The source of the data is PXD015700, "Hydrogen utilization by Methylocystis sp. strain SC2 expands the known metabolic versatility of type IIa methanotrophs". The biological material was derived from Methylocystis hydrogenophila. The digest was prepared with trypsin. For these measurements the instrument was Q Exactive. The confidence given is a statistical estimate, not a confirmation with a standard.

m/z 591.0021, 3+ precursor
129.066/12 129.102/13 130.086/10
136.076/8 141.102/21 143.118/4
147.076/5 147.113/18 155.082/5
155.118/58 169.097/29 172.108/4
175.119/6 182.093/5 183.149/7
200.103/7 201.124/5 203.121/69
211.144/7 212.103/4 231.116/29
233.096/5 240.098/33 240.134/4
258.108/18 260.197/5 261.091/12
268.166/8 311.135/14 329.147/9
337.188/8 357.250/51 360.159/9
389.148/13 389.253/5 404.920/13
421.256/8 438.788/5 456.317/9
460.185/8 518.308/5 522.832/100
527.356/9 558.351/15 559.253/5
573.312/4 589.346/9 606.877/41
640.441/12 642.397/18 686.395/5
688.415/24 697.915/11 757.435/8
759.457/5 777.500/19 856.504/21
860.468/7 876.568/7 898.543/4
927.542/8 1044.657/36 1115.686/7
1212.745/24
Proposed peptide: VMEQAPAPAVHLAVPLK
Probability correct: 99%
Precursor error: -1.0 ppm | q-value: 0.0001 | Order not shown by the fragments: V1-M2, P8-A9
Interpreted peaks: 129.10 -> y1-H2O, 130.09 -> y1-NH3, 141.10 -> int(AP-CO), 147.11 -> y1, 169.10 -> int(AP), 172.11 -> int(QA-CO), 183.15 -> int(PL-CO), 200.10 -> int(QA), 203.12 -> a2, 211.14 -> int(PL), 231.12 -> b2, 233.10 -> int(ME-CO), 240.10 -> int(EQ-H2O), 240.13 -> int(APA), 258.11 -> int(EQ), 260.20 -> y2, 261.09 -> int(ME), 268.17 -> int(PAV), 311.14 -> int(EQA-H2O), 329.15 -> int(EQA), 337.19 -> int(APAP), 357.25 -> y3, 360.16 -> b3, 389.15 -> int(MEQ), 389.25 -> y7^2+, 421.26 -> int(AVHL), 438.79 -> y8^2+, 456.32 -> y4, 460.19 -> int(MEQA), 518.31 -> int(PAVHL), 522.83 -> y10^2+, 527.36 -> y5, 558.35 -> y11^2+, 559.25 -> b5, 573.31 -> int(PAPAVH), 589.35 -> int(PAVHLA), 606.88 -> y12^2+, 640.44 -> y6, 642.40 -> y13^2+, 697.92 -> y14-NH3^2+, 777.50 -> y7, 876.57 -> y8, 1044.66 -> y10, 1115.69 -> y11, 1212.75 -> y12